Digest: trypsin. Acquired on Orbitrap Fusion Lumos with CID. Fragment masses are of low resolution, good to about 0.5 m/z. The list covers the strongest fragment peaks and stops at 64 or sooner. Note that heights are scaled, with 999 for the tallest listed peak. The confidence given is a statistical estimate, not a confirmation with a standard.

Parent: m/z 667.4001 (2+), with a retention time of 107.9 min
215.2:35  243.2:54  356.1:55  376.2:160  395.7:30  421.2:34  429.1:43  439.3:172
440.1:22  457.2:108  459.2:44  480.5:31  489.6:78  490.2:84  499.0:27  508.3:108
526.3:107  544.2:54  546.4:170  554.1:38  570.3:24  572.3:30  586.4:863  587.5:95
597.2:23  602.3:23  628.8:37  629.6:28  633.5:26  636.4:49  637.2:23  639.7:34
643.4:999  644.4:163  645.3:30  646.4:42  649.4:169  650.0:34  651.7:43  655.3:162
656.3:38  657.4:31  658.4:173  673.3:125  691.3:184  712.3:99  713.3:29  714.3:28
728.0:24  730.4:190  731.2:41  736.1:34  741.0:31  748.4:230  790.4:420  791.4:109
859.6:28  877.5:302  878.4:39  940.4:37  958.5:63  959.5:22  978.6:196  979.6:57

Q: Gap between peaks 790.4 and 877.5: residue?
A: The gap amounts to 87.1; the matching residue is serine (S) at residue mass 87.0.

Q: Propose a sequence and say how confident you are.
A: ELLTSFGPLK[TMT6plex], probability 99%

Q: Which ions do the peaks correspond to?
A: 643.4 (y4), 586.4 (y3), 790.4 (y5), 877.5 (y6), 748.4 (b7), 978.6 (y7), 730.4 (b7-H2O), 691.3 (b6), 658.4 (parent-H2O²⁺), 439.3 (b4-H2O), 546.4 (y8²⁺), 644.4 (y4 isotope), 376.2 (y1), 673.3 (b6-H2O), 791.4 (y5 isotope), 457.2 (b4), 526.3 (b5-H2O), 587.5 (y3 isotope), 490.2 (y7²⁺), 958.5 (b9), 979.6 (y7 isotope), 356.1 (b3), 544.2 (b5), 243.2 (b2), 731.2 (b7-H2O isotope), 878.4 (y6 isotope), 940.4 (b9-H2O), 215.2 (a2), 395.7 (y5²⁺), 859.6 (y6-H2O), 959.5 (b9 isotope), 440.1 (b4-H2O isotope)

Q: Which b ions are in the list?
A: b2, b3, b4, b5, b6, b7 and b9.

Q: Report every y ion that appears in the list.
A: y1, y3, y4, y5, y6, y7 and y8.

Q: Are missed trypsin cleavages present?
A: None present.

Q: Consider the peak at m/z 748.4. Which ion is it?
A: The identity of the m/z 748.4 peak is b7: the first 7 residues (ELLTSFG), charge 1+.